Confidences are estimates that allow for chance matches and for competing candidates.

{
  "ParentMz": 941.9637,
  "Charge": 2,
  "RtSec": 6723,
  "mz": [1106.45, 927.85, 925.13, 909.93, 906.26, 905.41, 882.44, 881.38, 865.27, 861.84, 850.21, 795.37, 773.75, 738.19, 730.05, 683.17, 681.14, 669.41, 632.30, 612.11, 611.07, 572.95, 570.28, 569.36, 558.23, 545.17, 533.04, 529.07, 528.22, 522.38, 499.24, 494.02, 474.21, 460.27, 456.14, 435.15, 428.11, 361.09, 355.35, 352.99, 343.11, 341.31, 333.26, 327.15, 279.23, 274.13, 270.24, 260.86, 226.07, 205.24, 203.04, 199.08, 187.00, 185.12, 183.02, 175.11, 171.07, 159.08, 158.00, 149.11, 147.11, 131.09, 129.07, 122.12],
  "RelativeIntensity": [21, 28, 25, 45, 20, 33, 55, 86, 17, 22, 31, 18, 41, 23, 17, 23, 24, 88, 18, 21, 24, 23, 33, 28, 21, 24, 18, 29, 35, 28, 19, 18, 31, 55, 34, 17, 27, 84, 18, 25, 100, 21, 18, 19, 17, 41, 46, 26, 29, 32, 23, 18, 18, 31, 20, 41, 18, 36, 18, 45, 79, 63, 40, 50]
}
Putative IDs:
- IC(cam)SLVGM(ox)PQPDFSFLR (prob. 99%)
Modified residues: carbamidomethylation on C2 and oxidation on M7; Molecular formula: C84H131N21O24S2; Calculated mass: 1881.9117 Da; Error: +0.6 ppm; Cleavages seen: 9 of 15; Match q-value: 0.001; Source protein: 5'-3' exoribonuclease 1 (Xrn1, P97789); Residues: 1477-1492; Organism: Mus musculus; Residues the ladder does not order: I1-C2, V5-M7, P8-Q9, P10-D11, F14-L15
Matched peaks:
- y1, 175.11
- y3, 435.15
- y4, 522.38
- y5, 669.41
- y7, 881.38
- y9, 1106.45
- b2, 274.13
- b3, 361.09
- b4, 474.21
- y1-NH3, 158.00
- y2-H2O, 270.24
- b3-H2O, 343.11
- b4-H2O, 456.14
- a3, 333.26
- y7 13C, 882.44

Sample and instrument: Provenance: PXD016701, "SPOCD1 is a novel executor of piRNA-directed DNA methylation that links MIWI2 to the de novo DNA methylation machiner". Source species: Mus musculus. Conditions of this sample: material: foetal testis; time: embryonic day 16.5; genotype: wild type; treatment: benzonase; extract: anti-HA immunoprecipitation. The digestion used trypsin. Data were collected with HCD fragmentation on Orbitrap Fusion Lumos. MS2 resolution: low (0.5 m/z tolerance).